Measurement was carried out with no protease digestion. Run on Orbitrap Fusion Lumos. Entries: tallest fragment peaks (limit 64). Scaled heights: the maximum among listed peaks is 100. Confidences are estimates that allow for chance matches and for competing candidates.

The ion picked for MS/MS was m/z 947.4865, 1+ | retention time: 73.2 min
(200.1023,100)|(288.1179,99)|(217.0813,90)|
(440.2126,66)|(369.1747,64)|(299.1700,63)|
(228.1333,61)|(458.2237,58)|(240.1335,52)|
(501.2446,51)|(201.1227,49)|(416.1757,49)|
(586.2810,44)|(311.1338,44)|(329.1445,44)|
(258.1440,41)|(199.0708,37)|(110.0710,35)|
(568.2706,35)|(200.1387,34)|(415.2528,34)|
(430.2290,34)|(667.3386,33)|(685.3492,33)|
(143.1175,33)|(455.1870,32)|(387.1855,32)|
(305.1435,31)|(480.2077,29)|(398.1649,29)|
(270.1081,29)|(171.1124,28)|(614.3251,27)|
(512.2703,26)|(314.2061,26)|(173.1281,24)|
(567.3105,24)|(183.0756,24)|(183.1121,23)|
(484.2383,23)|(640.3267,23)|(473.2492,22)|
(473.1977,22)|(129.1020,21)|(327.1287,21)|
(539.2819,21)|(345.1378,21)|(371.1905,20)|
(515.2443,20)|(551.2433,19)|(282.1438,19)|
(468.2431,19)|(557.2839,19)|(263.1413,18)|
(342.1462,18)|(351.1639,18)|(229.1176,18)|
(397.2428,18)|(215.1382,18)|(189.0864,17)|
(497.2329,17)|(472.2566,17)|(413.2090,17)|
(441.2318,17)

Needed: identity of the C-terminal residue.
Leucine or isoleucine, written L/I.

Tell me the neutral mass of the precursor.
946.479 Da = 1 × (m/z − 1.00728).

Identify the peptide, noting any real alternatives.
GLSEAQVML, 99%

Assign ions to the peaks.
143.1175 -> a2, 171.1124 -> b2, 258.1440 -> b3, 263.1413 -> y2, 270.1081 -> internal-SEA-H2O, 288.1179 -> internal-SEA, 299.1700 -> internal-AQV, 311.1338 -> internal-EAQ-H2O, 329.1445 -> internal-EAQ, 369.1747 -> b4-H2O, 387.1855 -> b4, 416.1757 -> internal-SEAQ, 430.2290 -> a5, 440.2126 -> b5-H2O, 458.2237 -> b5, 472.2566 -> y4-H2O, 568.2706 -> b6-H2O, 586.2810 -> b6, 667.3386 -> b7-H2O, 685.3492 -> b7

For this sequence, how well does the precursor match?
-0.2 ppm, based on a calculated m/z of 947.4866.

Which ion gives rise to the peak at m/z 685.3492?
Assignment for m/z 685.3492: b7, i.e. the first 7 residues (GLSEAQV), charge 1+.

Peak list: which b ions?
b2, b3, b4, b5, b6 and b7.

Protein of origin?
Kinesin light chain 4 (KLC4, Q9NSK0, Homo sapiens), residues 81 to 89.